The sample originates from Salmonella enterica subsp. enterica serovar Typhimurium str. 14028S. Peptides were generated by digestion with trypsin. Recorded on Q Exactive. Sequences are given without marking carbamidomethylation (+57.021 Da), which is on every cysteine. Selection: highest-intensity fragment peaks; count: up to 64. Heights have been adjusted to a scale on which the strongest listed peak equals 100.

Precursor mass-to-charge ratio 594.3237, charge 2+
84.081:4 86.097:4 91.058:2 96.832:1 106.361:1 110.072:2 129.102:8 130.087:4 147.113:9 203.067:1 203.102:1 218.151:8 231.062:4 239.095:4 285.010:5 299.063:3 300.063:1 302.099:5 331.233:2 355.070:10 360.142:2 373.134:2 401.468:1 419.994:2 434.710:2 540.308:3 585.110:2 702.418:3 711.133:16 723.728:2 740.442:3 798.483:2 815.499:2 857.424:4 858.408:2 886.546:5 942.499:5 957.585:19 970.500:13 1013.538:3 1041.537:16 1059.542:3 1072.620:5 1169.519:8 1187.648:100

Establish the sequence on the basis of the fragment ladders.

Neutral mass 1186.633 Da (precursor m/z 594.3237, 2+).

The y series goes from the C-terminus, and its starting value is water plus a proton (19.018):
y1 147.113: +128.095 = K
y2 218.151: +71.038 = A
y3 331.233: +113.082 = L/I
y 702.418: +371.185 = a gap, left open
y 815.499: +113.081 = L/I
y 886.546: +71.047 = A
y 957.585: +71.039 = A
y 1072.620: +115.035 = D
Intact peptide (MH+) less the final y ion: 115.02 = D

b ladder, read from the N-terminal end, beginning with a proton (1.007):
b2 231.062: +230.055 = tentatively D + D
b3 302.099: +71.037 = A
b4 373.134: +71.035 = A
b 857.424: +484.290 = a gap, left open
b 970.500: +113.076 = L/I
b 1041.537: +71.037 = A
From the last b ion to the whole peptide (MH+, less water): 128.09 = K

Result: DDAAL[371.185]LAK, incomplete where a mass is shown. L stands for leucine or isoleucine, which have the same mass.

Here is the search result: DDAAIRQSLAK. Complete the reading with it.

371.185 Da is RQS, whose residues add up to 371.192.
Total: 1186.631 Da calculated, 1186.633 Da from the precursor.

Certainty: very strong
Annotated peaks: y_1+ at 147.113 | y_2+ at 218.151 | y_3+ at 331.233 | y_6+ at 702.418 | y_7+ at 815.499 | y_8+ at 886.546 | y_9+ at 957.585 | y_10+ at 1072.620 | b_2+ at 231.062 | b_3+ at 302.099 | b_4+ at 373.134 | b_8+ at 857.424 | b_9+ at 970.500 | b_10+ at 1041.537 | y_1-H2O+ at 129.102 | y_1-NH3+ at 130.087 | y_7-NH3+ at 798.483 | a_2+ at 203.067 | a_9+ at 942.499 | a_10+ at 1013.538 | immonium K-NH3 at 84.081 | immonium L/I at 86.097